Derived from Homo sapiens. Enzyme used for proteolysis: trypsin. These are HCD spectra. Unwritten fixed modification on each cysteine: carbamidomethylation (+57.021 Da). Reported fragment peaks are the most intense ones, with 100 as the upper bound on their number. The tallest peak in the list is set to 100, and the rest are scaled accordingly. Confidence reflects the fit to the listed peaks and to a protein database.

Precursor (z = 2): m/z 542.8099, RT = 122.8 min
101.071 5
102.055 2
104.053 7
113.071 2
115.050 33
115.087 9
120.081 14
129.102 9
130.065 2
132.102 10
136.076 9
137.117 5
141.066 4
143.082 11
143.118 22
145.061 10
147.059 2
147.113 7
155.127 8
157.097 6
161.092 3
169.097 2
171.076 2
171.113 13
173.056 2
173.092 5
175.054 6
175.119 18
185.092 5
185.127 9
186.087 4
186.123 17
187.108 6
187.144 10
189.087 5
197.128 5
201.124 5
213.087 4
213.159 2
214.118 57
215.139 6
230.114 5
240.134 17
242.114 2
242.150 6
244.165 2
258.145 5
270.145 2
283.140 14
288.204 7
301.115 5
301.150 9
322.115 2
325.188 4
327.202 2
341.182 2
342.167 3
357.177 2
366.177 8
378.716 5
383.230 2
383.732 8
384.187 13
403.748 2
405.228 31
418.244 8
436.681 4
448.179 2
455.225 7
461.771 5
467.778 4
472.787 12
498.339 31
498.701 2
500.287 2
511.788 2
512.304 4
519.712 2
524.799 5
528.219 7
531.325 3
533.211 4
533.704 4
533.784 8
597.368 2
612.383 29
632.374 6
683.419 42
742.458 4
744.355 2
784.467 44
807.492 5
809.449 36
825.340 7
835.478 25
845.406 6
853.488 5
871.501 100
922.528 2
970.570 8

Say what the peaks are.
b1 = 115.050; int. ST-CO = 161.092; int. VS-H2O = 169.097; int. ST-H2O = 171.076; int. TA = 173.092; y1 = 175.119; int. AN = 186.087; a2 = 186.123; int. VS = 187.108; int. ST = 189.087; b2 = 214.118; b3-H2O = 283.140; y2 = 288.204; b3 = 301.150; int. NPL = 325.188; y7-H2O++ = 383.732; b4-H2O = 384.187; b5-H2O = 455.225; y4 = 498.339; y5 = 612.383; y6 = 683.419; y7 = 784.467; y8-H2O = 853.488; y8 = 871.501; y9 = 970.570

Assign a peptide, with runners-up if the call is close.
1. (+43.01)-AVSTANPLLR (99%)

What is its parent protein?
Partitioning defective 6 homolog beta (PARD6B, Q9BYG5), residues 81 to 90.